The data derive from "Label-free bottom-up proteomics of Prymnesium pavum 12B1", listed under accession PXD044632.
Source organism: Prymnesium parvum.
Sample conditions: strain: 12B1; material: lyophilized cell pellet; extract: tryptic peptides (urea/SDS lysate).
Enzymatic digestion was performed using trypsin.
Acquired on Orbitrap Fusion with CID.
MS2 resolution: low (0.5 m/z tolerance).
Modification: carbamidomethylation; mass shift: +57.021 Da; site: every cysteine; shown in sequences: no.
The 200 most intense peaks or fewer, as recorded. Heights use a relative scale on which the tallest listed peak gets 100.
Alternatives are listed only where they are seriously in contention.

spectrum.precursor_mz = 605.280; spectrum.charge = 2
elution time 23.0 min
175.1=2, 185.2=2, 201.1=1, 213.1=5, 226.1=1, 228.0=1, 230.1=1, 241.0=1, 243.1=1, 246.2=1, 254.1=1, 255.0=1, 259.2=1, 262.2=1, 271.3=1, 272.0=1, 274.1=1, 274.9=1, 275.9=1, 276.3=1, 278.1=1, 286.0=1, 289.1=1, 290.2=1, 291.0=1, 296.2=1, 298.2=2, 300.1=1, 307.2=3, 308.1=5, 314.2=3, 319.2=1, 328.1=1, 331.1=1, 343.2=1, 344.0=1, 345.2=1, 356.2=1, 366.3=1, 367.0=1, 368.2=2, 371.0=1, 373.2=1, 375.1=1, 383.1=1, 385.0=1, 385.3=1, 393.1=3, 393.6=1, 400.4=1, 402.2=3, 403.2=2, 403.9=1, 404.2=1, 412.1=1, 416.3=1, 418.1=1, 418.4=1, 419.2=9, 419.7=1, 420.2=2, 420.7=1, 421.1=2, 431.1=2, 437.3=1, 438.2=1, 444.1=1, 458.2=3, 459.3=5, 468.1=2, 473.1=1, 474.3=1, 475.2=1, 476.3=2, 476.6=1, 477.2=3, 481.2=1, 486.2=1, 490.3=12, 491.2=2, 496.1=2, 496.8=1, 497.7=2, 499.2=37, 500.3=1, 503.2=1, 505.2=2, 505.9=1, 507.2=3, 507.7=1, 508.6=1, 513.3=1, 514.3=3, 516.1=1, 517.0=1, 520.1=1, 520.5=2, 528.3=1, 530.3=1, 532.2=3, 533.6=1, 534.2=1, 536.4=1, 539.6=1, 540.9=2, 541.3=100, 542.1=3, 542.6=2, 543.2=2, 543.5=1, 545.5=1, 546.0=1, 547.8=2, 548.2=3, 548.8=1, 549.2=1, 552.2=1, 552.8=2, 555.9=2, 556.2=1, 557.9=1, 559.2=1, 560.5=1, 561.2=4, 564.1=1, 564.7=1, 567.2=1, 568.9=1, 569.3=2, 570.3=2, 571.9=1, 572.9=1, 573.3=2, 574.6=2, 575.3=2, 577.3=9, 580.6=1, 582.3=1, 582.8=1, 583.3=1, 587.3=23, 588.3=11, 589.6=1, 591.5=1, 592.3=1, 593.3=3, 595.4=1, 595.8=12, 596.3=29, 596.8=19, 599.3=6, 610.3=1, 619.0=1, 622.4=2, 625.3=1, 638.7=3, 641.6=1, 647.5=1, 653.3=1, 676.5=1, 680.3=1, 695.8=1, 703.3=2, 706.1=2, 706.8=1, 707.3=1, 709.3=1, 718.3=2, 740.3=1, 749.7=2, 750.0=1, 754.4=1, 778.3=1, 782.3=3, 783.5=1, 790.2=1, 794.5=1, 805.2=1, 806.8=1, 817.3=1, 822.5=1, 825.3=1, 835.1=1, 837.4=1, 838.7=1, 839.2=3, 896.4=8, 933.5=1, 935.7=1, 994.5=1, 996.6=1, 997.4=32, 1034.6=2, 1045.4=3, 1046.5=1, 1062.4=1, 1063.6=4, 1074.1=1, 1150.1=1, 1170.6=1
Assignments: 393.1 = y3, 507.2 = y4, 622.4 = y5, 782.3 = y6, 839.2 = y7, 896.4 = y8, 997.4 = y9, 499.2 = y9^2, 213.1 = b2, 314.2 = b3, 588.3 = b6, 1063.6 = b10, 570.3 = b6-H2O, 1045.4 = b10-H2O, 185.2 = a2, 490.3 = y4-NH3 or y9-H2O^2, 596.3 = precursor-H2O^2, 783.5 = y6+i, 1046.5 = b10-H2O+i
Likeliest peptide: LVTGGCDNM[+15.9949]VK (0.99)
Calculated mass: 1208.5529 Da
Matched intensity: 29%
Bonds covered: 8 of 10
Protein match: Protein SEC13 homolog (AB1Y20_009814, A0AB34K352)
Position in protein: 204-214